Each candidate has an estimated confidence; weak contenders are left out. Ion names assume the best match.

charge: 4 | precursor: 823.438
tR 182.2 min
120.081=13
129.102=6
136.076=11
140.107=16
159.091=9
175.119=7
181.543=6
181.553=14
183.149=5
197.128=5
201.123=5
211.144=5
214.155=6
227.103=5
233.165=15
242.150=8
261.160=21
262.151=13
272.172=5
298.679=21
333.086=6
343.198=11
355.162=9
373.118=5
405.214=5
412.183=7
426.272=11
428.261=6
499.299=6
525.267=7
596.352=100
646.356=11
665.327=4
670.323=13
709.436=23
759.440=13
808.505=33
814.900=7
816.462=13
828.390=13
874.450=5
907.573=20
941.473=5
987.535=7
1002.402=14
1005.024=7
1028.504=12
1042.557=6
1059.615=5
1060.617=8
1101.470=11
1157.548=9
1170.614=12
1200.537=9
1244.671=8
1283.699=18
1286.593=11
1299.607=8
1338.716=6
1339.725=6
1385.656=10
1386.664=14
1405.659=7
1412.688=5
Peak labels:
ion	m/z
y1	175.12
y2	272.17
y4	428.26
y5	499.30
y6	596.35
y6²⁺	298.68
y7	709.44
y8	808.51
y9	907.57
y13	1338.72
b3	242.15
b4	426.27
b6	646.36
b7	759.44
b8	816.46
b10	1042.56
b11	1170.61
b12	1283.70
a3	214.16
int(LP-CO)	183.15
int(VP)	197.13
int(LP)	211.14
int(PE)	227.10
int(GC[Carbamidomethyl]D)	333.09
int(PEQ)	355.16
int(PDC[Carbamidomethyl])	373.12
int(K[Propionyl]GY)	405.21
int(GPEQ)	412.18
int(PDC[Carbamidomethyl]LK[Propionyl])	670.32
immonium Y	136.08
y13 13C	1339.73
Interpretation: AAVK[Propionyl]GYLGPEQLPDC[Carbamidomethyl]LK[Propionyl]GC[Carbamidomethyl]DVVVIPAGVPR - fair

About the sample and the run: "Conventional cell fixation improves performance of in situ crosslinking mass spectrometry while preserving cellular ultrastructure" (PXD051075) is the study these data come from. Species in the dataset: Escherichia coli and Homo sapiens. The proteins had been digested by trypsin. Setup: Orbitrap Eclipse, HCD.